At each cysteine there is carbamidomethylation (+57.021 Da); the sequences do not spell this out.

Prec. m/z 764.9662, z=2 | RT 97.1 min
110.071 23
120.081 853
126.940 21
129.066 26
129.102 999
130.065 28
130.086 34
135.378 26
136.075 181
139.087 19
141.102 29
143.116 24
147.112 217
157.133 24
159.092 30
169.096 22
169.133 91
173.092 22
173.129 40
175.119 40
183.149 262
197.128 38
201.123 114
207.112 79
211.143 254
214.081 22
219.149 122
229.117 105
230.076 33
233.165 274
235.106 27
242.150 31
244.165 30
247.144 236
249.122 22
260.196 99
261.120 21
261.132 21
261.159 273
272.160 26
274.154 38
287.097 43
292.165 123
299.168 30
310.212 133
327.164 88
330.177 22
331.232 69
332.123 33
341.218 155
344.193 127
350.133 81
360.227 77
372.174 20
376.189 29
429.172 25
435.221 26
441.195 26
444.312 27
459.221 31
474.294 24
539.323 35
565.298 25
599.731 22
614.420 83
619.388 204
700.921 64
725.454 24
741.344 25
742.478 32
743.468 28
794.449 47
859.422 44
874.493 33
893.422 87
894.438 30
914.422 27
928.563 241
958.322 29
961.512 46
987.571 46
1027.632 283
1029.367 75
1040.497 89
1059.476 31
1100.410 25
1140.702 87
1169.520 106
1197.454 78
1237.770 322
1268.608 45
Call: KYPIVWQGLLALK
Est. probability: 99%
PTMs: none; Theoretical neutral mass: 1527.9177 Da; Precursor mass error: +0.1 ppm; Share of listed intensity explained: 39%; From protein: Msx2-interacting protein (SPEN, Q96T58); Measured neutral mass: 1527.918 Da; Stretches of unproven order: G8-L9
Annotated peaks: 129.10 [y1-H2O] | 1237.77 [y11] | 1027.63 [y9] | 928.56 [y8] | 147.11 [y1] | 619.39 [y11++] | 136.08 [immonium Y] | 310.21 [PIV internal] | 292.17 [b2] | 260.20 [y2] | 1140.70 [y10] | 614.42 [y6] | 331.23 [y3] | 700.92 [y12++] | 274.15 [b2-H2O] | 130.09 [y1-NH3] | 742.48 [y7] | 159.09 [immonium W] | 444.31 [y4] | 725.45 [y7-NH3]

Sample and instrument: Biological source: Homo sapiens. The digesting enzyme was trypsin. Precursors were fragmented using HCD.